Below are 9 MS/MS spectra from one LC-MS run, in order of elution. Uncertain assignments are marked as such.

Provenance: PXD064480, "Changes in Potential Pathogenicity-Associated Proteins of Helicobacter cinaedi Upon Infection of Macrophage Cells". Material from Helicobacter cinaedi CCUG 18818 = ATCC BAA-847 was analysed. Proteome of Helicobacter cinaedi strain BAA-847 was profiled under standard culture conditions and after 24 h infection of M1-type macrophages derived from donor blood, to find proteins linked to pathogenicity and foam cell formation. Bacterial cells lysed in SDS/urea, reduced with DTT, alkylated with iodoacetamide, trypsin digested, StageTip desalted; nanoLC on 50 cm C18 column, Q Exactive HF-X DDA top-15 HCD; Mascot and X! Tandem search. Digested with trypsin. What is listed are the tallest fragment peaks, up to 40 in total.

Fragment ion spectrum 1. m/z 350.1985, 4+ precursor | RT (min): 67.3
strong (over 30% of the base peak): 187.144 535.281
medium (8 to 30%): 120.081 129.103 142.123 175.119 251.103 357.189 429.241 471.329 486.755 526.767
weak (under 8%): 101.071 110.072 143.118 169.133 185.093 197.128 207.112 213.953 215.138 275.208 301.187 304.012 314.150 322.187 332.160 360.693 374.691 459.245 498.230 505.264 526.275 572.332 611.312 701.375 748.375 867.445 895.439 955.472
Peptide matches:
1) LTIPDREIHFR isolated at M+1, probability 99%
Matched intensity: 75% | Backbone bonds with an ion: 9 of 10 | From protein: Glutamate dehydrogenase (gdhA, A0AAI8MPV1) | Protein positions: 51-61 | Residues the ladder does not order: L1-T2
Labelled peaks: imm. H = 110.07, imm. F = 120.08, y1 = 175.12, a2 = 187.14, b2-H2O = 197.13, b2 = 215.14, y2 = 322.19, y8+++ = 357.19, y6++ = 429.24, y3 = 459.25, y7++ = 486.76, PDRE internal = 498.23, y8-H2O++ = 526.28, y8-NH3++ = 526.77, y8++ = 535.28, y4 = 572.33, PDREI internal = 611.31, y5 = 701.38, PDREIH internal = 748.38, y7-NH3 = 955.47

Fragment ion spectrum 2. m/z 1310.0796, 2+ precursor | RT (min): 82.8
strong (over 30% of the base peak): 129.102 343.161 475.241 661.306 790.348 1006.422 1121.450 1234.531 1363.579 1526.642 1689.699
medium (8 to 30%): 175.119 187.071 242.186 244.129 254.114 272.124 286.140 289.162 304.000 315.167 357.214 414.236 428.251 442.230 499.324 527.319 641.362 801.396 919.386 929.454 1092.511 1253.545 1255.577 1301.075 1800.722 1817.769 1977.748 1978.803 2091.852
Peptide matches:
1) IKDAVNC[+57.0215]QYYEIDSEEGEWNR isolated at M+1, probability 99%
Matched intensity: 83% | Backbone bonds with an ion: 18 of 20 | From protein: Glutamine synthetase (glnA, A0ABN0BC61) | Protein positions: 161-181 | Residues the ladder does not order: I1-K2, G17-E18
Labelled peaks: y1 = 175.12, DA internal = 187.07, b2 = 242.19, KD internal = 244.13, DAV internal = 286.14, y2 = 289.16, KDA internal = 315.17, b3 = 357.21, KDAV internal = 414.24, b4 = 428.25, y3 = 475.24, a5 = 499.32, b5 = 527.32, b6 = 641.36, y5 = 661.31, y6 = 790.35, b7 = 801.40, y7 = 919.39, b8 = 929.45, y8 = 1006.42, b9 = 1092.51, y9 = 1121.45, y10 = 1234.53, b10 = 1255.58, p-NH3++ = 1301.08, y11 = 1363.58, y12 = 1526.64, y13 = 1689.70, y14-NH3 = 1800.72, y14 = 1817.77, y16 = 2091.85

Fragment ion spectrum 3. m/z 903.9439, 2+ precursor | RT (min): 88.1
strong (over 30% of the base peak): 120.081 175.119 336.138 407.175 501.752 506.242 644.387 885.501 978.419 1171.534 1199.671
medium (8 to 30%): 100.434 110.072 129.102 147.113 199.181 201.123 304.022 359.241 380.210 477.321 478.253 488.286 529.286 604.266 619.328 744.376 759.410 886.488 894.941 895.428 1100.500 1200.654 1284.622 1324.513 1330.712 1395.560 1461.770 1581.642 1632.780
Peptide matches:
1) GMFAVIADQN[+0.9840]DREAIR, probability 98%
Error: +0.1 ppm | Matched intensity: 52% | Backbone bonds with an ion: 10 of 15 | From protein: Multifunctional fusion protein (rpoB, A0ABN0B7Z4) | Protein positions: 2492-2507 | Residues the ladder does not order: G1-F3, A7-D8, Q9-N10, A14-I15
Labelled peaks: imm. F = 120.08, y1 = 175.12, b3 = 336.14, y3 = 359.24, b4 = 407.18, y4 = 488.29, y8++ = 501.75, b5 = 506.24, b6 = 619.33, y5 = 644.39, y6 = 759.41, p-H2O++ = 894.94, p-NH3++ = 895.43, y9-NH3 = 1100.50, y10-NH3 = 1171.53, y11-NH3 = 1284.62, b15 = 1632.78

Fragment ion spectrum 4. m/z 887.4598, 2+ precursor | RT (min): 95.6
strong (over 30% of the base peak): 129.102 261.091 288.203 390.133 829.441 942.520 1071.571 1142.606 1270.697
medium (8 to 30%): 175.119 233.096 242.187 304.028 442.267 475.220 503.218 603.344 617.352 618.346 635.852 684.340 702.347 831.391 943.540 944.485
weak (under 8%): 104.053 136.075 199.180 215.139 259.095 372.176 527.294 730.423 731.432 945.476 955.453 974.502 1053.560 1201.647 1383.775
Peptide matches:
1) MEELKAELPESIDLR isolated at M+1, probability 99%
Matched intensity: 82% | Backbone bonds with an ion: 10 of 14 | From protein: Cobalt-zinc-cadmium resistance protein (czcA, A0AAI8QFE8) | Protein positions: 306-320 | Residues the ladder does not order: M1-E2, P9-E10, S11-D13
Labelled peaks: imm. M = 104.05, y1 = 175.12, a2 = 233.10, LK internal = 242.19, EE internal = 259.10, b2 = 261.09, y2 = 288.20, EEL internal = 372.18, b3 = 390.13, ELKA internal = 442.27, a4 = 475.22, b4 = 503.22, y5 = 603.34, y11++ = 635.85, b6-H2O = 684.34, b6 = 702.35, y7 = 829.44, b7 = 831.39, y8 = 942.52, b8 = 944.49, y9-H2O = 1053.56, y9 = 1071.57, y10 = 1142.61, y11 = 1270.70, y12 = 1383.78

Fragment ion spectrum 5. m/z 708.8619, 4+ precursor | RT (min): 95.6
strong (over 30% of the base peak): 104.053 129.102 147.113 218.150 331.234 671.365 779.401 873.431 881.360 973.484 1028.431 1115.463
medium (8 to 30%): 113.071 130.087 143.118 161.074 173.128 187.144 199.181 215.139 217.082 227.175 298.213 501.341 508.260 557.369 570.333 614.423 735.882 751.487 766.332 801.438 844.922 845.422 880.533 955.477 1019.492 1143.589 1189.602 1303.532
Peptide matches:
1) KTLTIEDN[+0.9840]GIGMSESDMKEHLGIIAK isolated at M+1, probability 90%
Matched intensity: 73% | Backbone bonds with an ion: 16 of 25 | From protein: Chaperone protein HtpG (htpG, A0AAI8MM16) | Protein positions: 72-97 | Residues the ladder does not order: K1-I5, E6-D7, N8-G9, S15-D16, M17-K18, G22-I23
Labelled peaks: imm. M = 104.05, y1-H2O = 129.10, y1-NH3 = 130.09, y1 = 147.11, TL-CO internal = 187.14, II-CO internal = 199.18, TL internal = 215.14, SE internal = 217.08, y2 = 218.15, II internal = 227.18, IIA internal = 298.21, y3 = 331.23, y5 = 501.34, b5 = 557.37, y10++ = 570.33, y6 = 614.42, y12++ = 671.37, y13++ = 735.88, y7 = 751.49, y14++ = 779.40, b7 = 801.44, y15++ = 844.92, y15++ iso1 = 845.42, y16++ = 873.43, y8 = 880.53, b9-H2O = 955.48, b9 = 973.48, b11 = 1143.59

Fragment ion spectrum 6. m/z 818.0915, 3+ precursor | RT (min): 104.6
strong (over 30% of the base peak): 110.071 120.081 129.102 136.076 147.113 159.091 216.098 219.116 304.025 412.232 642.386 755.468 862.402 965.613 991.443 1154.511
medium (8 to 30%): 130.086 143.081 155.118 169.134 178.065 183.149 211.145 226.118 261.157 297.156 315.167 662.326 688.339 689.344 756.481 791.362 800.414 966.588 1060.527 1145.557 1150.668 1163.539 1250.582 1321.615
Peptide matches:
1) KAVTEILPLANFYEAESYHQK isolated at M+1, probability 99%
Matched intensity: 56% | Backbone bonds with an ion: 11 of 20 | From protein: Peptide methionine sulfoxide reductase MsrA (mrsA, A0AAI8MPP8) | Protein positions: 122-142 | Residues the ladder does not order: K1-I6, P8-L9, A10-N11, S17-Y18, H19-Q20
Labelled peaks: imm. H = 110.07, imm. F = 120.08, y1-H2O = 129.10, y1-NH3 = 130.09, imm. Y = 136.08, y1 = 147.11, LP-CO internal = 183.15, LP internal = 211.15, y3 = 412.23, b6 = 642.39, y5 = 662.33, b7 = 755.47, y6 = 791.36, y7 = 862.40, b9 = 965.61, y8 = 991.44, b11 = 1150.67, y9 = 1154.51

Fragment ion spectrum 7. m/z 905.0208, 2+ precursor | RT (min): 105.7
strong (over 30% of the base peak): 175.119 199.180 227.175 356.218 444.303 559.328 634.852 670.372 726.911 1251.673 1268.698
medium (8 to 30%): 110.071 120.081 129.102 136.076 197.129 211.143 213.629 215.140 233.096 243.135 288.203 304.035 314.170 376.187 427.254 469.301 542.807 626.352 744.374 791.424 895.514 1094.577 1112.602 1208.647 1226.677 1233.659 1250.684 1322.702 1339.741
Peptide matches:
1) LIEIAPSPLISDDLRR isolated at M+1, probability 99%
Matched intensity: 79% | Backbone bonds with an ion: 8 of 15 | Residues the ladder does not order: P6-S7, P8-D12, L14-R15
Labelled peaks: y1 = 175.12, a2 = 199.18, PL internal = 211.14, IE-CO internal = 215.14, b2 = 227.18, IE internal = 243.14, EIA internal = 314.17, b3 = 356.22, IEIA internal = 427.25, y3 = 444.30, b4 = 469.30, y9++ = 542.81, y4 = 559.33, y11++ = 634.85, y12++ = 670.37, y13++ = 726.91, y6-NH3 = 744.37, y14++ = 791.42, p-H2O++ = 895.51, y11-H2O = 1250.68, y11-NH3 = 1251.67, y11 = 1268.70, y12-NH3 = 1322.70, y12 = 1339.74

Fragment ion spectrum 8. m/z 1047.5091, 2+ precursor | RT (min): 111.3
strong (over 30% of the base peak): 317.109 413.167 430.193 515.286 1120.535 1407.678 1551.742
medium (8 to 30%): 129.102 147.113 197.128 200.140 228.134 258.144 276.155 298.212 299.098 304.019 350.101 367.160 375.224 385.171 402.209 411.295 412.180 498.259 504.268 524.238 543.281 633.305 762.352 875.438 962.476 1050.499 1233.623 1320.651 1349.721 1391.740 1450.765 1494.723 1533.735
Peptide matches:
1) INSN[+0.9840]IGSSSLASSIEEEVEK, probability 70%
2) IN[+0.9840]SNIGSSSLASSIEEEVEK, probability 25%
The doubt is over which residue is modified.
From protein: Phosphomethylpyrimidine synthase (thiC, A0AAI8MNZ5) | Protein positions: 82-101
Labelled peaks for the leading candidate: y1-H2O = 129.10, y1 = 147.11, a2 = 200.14, b2 = 228.13, y2-H2O = 258.14, y2 = 276.16, NSN[+0.9840]-H2O internal = 299.10, NSN[+0.9840] internal = 317.11, y3 = 375.22, b4-H2O = 412.18, b4-NH3 = 413.17, b4 = 430.19, y4 = 504.27, a5 = 515.29, b5 = 543.28, y5 = 633.31, y6 = 762.35, y7 = 875.44, y8 = 962.48, y10 = 1120.54, y11 = 1233.62, y12 = 1320.65, y13 = 1407.68, y14 = 1494.72, y15-H2O = 1533.74, y15 = 1551.74

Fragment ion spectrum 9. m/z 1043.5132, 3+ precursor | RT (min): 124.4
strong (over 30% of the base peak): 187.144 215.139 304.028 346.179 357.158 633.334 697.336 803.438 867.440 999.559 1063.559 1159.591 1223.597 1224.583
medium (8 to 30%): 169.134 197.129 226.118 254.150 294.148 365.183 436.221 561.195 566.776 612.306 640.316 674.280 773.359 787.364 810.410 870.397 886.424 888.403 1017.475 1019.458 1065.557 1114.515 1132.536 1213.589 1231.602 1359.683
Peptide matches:
1) TIMLN[+0.9840]GADAMLVIGSESSIC[+57.0215]PVGIGGFAAM[+15.9949]K isolated at M+1, probability 90%
Matched intensity: 79% | Backbone bonds with an ion: 16 of 30 | From protein: 3-oxoacyl-[acyl-carrier-protein] synthase 2 (fabF, A0AAI8MLC1) | Protein positions: 179-209 | Residues the ladder does not order: T1-I2, L4-A7, D8-A9, I13-I19, P21-V22, G26-F27, M30-K31
Labelled peaks: a2 = 187.14, b2-H2O = 197.13, b2 = 215.14, PVG internal = 254.15, y2 = 294.15, b3 = 346.18, C[+57.0215]PV internal = 357.16, y3 = 365.18, y4 = 436.22, y12++ = 612.31, y7-CH4SO = 633.33, y6 = 640.32, y7 = 697.34, y9-CH4SO = 803.44, y8 = 810.41, y9 = 867.44, b9-H2O = 870.40, b9 = 888.40, y11-CH4SO = 999.56, b10 = 1019.46, y11 = 1063.56, b11-H2O = 1114.52, b11 = 1132.54, y12-CH4SO = 1159.59, y24++ = 1213.59, y12 = 1223.60, b12 = 1231.60